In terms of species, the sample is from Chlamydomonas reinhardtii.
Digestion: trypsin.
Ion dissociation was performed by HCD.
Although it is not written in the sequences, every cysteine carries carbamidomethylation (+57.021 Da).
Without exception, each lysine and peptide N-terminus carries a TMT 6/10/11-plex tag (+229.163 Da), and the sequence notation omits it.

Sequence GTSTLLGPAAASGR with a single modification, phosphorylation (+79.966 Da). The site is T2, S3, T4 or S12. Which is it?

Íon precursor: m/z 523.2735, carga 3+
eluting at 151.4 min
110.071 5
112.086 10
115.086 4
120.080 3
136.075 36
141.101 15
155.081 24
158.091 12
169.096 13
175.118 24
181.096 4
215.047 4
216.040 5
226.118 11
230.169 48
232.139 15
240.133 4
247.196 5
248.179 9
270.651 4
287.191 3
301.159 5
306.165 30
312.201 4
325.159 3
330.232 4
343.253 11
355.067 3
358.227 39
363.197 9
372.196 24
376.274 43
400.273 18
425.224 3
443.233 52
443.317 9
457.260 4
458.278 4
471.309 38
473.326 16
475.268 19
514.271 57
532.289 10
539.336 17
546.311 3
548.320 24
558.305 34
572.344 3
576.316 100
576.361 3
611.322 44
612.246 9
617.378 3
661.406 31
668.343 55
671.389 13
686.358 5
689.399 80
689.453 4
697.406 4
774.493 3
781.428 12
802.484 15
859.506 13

The signal assigned to b4 at 576.316, b5 at 689.399 and b6 at 802.484 is compatible with S12 and not with T4. It is S12, and not S3, that fits b3 at 475.268, b4 at 576.316 and b5 at 689.399. Evidence: b3 at 475.268, b4 at 576.316 and b5 at 689.399. Fits S12. Does not fit T2. The modification is assigned to S12: GTSTLLGPAAAS[+79.9663]GR.

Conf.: secure, 99%
Explained peaks:
112.086 → Imm-R-NH3
141.101 → int. PA-CO
155.081 → int. GP
158.091 → y1-NH3
169.096 → int. PA
175.118 → y1
226.118 → int. GPA
230.169 → whole tag
232.139 → y2
240.133 → int. PAA
287.191 → b1
301.159 → y3-H3PO4
306.165 → y7-H3PO4²⁺
372.196 → y4-H3PO4
443.233 → y5-H3PO4
457.260 → b3-H2O
475.268 → b3
514.271 → y6-H3PO4
548.320 → a4
558.305 → b4-H2O
576.316 → b4
611.322 → y7-H3PO4
612.246 → y6
661.406 → a5
668.343 → y8-H3PO4
671.389 → b5-H2O
689.399 → b5
774.493 → a6
781.428 → y9-H3PO4
802.484 → b6
859.506 → b7